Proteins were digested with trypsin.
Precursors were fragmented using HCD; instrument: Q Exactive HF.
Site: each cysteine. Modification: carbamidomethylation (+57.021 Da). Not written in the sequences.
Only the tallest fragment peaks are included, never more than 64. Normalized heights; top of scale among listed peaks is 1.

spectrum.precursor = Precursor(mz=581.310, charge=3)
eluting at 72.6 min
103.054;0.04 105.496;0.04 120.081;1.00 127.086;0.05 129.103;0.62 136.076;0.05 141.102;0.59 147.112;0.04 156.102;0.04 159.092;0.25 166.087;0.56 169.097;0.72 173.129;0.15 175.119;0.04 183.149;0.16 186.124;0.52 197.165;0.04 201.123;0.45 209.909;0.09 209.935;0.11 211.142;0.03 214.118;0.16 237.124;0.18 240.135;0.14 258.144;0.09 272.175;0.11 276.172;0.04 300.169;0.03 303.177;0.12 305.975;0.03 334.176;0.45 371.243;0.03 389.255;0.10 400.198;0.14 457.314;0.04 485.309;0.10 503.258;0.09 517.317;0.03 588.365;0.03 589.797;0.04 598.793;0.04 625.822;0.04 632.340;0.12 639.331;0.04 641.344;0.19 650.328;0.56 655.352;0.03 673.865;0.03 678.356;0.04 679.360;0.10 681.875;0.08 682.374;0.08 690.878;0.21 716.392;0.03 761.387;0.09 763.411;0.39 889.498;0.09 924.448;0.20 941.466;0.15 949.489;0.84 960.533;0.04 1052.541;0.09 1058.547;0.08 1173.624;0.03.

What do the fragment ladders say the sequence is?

The neutral mass of the precursor (m/z 581.310, 3+) is 1740.908 Da.

y series read C-terminus first; origin at water plus a proton (19.018):
y1 166.087: +147.069 = F
y2 237.124: +71.037 = A
y3 334.176: +97.052 = P
Interval from the last y ion to the full peptide (MH+): 1407.74 = an open gap

b series, N-terminal residue first, counted from a proton (1.007):
b2 276.172: +275.165 = a gap (could be F + K, in either order)
b3 389.255: +113.083 = L/I
b4 517.317: +128.062 = Q
b5 632.340: +115.023 = D
b6 761.387: +129.047 = E
b7 924.448: +163.061 = Y
b8 1052.541: +128.093 = K

b 1052.541 plus y 334.176 differs from the neutral mass plus two protons by 356.21 = an open gap

Result: [275.165 Da]LQDEYK[356.21 Da]PAF, incomplete where a mass is shown. I and L are not distinguished.

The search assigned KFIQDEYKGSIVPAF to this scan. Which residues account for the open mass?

Gap 275.165 -> KF (275.163)
Gap 356.21 -> GSIV (356.206)
Its calculated mass is 1740.909 Da, and the precursor gives 1740.908.

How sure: confident
Peak identities:
m/z 120.08: immonium F
m/z 136.08: immonium Y
m/z 166.09: y_1
m/z 186.12: b_3-H2O++
m/z 237.12: y_2
m/z 240.14: internal-GSI-H2O
m/z 258.14: internal-GSI
m/z 276.17: b_2
m/z 334.18: y_3
m/z 371.24: b_3-H2O
m/z 389.26: b_3
m/z 517.32: b_4
m/z 589.80: b_10-H2O++
m/z 598.79: b_10++
m/z 632.34: b_5
m/z 655.35: b_11++
m/z 761.39: b_6
m/z 924.45: b_7
m/z 1052.54: b_8
Likely interfering peptide: NVWIFAEQR (2+), giving y_1 175.12, b_2 214.12, y_2 303.18, b_3 400.20, y_4 503.26, y_5 650.33, y_6 763.41, y_7 949.49